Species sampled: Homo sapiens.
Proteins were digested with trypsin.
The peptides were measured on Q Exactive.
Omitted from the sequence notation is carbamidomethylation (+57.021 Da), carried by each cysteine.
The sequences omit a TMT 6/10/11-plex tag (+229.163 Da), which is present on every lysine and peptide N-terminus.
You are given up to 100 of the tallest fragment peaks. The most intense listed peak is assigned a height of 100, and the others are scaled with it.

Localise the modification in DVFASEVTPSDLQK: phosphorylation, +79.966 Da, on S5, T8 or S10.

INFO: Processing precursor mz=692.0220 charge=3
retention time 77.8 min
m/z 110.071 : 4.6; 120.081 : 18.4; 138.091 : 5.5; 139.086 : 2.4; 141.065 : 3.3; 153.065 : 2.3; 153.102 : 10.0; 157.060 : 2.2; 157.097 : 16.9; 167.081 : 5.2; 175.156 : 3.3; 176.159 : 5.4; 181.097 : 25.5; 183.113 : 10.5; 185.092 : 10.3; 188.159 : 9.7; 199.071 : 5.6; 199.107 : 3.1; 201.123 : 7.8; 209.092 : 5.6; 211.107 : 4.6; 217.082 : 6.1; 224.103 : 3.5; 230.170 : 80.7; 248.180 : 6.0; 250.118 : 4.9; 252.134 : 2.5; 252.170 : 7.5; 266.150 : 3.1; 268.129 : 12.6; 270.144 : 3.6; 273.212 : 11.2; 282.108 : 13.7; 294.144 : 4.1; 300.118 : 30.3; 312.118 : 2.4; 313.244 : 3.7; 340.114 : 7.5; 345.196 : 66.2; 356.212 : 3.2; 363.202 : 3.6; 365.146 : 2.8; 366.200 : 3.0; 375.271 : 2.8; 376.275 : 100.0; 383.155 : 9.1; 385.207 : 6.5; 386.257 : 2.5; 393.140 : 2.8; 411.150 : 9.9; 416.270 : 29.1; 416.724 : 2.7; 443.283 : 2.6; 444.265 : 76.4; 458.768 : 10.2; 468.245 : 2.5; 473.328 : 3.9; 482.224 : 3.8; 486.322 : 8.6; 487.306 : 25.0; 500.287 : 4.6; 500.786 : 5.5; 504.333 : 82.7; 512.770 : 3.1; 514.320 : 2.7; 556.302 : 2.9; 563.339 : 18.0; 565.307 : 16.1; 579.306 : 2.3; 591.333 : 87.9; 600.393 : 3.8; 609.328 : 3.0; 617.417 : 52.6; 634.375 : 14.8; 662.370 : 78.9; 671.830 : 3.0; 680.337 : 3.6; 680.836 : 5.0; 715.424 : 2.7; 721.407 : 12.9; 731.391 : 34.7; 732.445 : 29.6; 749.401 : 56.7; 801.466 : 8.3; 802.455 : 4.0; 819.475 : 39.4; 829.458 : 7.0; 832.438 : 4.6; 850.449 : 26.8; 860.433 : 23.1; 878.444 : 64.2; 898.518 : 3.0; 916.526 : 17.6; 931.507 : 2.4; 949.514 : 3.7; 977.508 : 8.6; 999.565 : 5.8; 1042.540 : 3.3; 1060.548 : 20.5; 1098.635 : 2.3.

It is T8, and not S10, that fits y6²⁺ at 458.768, y5 at 819.475 and y6 at 916.526. For b5 at 749.401, b6 at 878.444 and b7 at 977.508, T8 gives a match and placement on S5 gives none. So it is T8: DVFASEVT(+79.97)PSDLQK.

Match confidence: very high
Identified fragments: 120.081 = F immonium; 157.097 = int. PS-CO; 167.081 = int. PS-H2O; 185.092 = int. PS; 199.071 = int. SE-H2O; 217.082 = int. SE; 230.170 = intact tag; 282.108 = int. PSD-H2O; 300.118 = int. PSD; 345.196 = b1; 376.275 = y1; 416.270 = a2; 444.265 = b2; 458.768 = y6²⁺; 486.322 = y2-H2O; 487.306 = y2-NH3; 500.287 = y7-H3PO4²⁺; 500.786 = y7-H3PO4²⁺ 13C; 504.333 = y2; 563.339 = a3; 591.333 = b3; 600.393 = y3-NH3; 617.417 = y3; 634.375 = a4; 662.370 = b4; 715.424 = y4-NH3; 721.407 = a5; 731.391 = b5-H2O; 732.445 = y4; 749.401 = b5; 801.466 = y5-H2O; 802.455 = y5-NH3; 819.475 = y5; 850.449 = a6; 860.433 = b6-H2O; 878.444 = b6; 898.518 = y6-H2O; 916.526 = y6; 949.514 = a7; 977.508 = b7; 999.565 = y7-H3PO4; 1060.548 = b8-H3PO4; 1098.635 = y8-H3PO4